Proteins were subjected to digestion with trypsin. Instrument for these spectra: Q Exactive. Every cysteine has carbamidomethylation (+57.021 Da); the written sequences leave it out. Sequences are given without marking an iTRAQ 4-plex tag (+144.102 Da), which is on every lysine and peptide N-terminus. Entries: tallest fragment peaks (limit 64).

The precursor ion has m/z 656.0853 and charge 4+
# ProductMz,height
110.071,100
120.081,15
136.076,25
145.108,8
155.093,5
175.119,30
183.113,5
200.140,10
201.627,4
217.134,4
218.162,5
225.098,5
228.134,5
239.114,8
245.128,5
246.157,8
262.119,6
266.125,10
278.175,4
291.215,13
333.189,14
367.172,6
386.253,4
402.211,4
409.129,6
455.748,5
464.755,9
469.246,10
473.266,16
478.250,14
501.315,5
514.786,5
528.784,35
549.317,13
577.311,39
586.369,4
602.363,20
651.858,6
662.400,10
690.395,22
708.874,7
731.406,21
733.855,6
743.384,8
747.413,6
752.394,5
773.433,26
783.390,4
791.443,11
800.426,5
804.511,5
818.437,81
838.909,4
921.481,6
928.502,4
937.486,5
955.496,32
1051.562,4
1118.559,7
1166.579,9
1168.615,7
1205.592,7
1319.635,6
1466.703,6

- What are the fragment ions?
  {"y1": 175.119, "y4": 501.315, "y5": 602.363, "y6": 731.406, "y7": 818.437, "y8": 955.496, "y8++": 478.250, "y9": 1118.559, "y10": 1205.592, "y11": 1319.635, "y12": 1466.703, "y12++": 733.855, "y13++": 783.390, "b1": 246.157, "b2": 333.189, "b4": 577.311, "b5": 690.395, "b6": 791.443, "b7": 928.502, "b7++": 464.755, "b8++": 528.784, "b10++": 651.858, "b11++": 708.874, "b12++": 752.394, "y7-H2O": 800.426, "y8-H2O": 937.486, "y8-H2O++": 469.246, "y14-NH3++": 838.909, "b6-H2O": 773.433, "b7-H2O++": 455.748, "b12-H2O++": 743.384, "a1": 218.162, "a4": 549.317, "a5": 662.400, "int(QV-CO)": 200.140, "int(PF-CO)": 217.134, "int(HS)": 225.098, "int(QV)": 228.134, "int(TH)": 239.114, "int(PF)": 245.128, "int(FN)": 262.119, "int(HQ)": 266.125, "int(THQ)": 367.172, "immonium H": 110.071, "immonium F": 120.081, "immonium Y": 136.076, "whole tag": 145.108}

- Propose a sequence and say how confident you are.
  TSPFLTHQVFNSYHSETNLVR (prob. 0.99)

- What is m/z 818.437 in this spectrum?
  m/z 818.437 represents y7, namely the last 7 residues (SETNLVR), charge 1+.

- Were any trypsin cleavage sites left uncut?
  It has none.

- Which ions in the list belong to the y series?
  y1, y4, y5, y6, y7, y8, y9, y10, y11, y12 and y13.